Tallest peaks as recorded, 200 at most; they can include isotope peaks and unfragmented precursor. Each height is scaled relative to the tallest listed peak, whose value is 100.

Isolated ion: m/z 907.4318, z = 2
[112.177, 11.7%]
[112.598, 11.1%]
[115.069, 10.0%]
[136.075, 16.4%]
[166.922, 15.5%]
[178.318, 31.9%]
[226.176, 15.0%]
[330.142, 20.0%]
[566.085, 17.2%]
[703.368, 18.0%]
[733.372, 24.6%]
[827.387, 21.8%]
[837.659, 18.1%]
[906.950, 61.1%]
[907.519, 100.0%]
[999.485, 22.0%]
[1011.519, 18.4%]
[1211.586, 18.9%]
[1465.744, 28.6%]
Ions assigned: 827.387 is y9, 1011.519 is y11, 1211.586 is y13
Putative peptide: EWTSVEAAIEGGGEGPPK (confidence 0.60)
Observed mass: 1812.849 Da

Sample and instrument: Organisms in this study: Yarrowia lipolytica and Rhodotorula toruloides. Experimental condition: strain: IFO0880; material: cells; method: label-free data-dependent acquisition, Orbitrap Fusion Lumos. The peptides result from digestion with trypsin. Peptide fragmentation: HCD.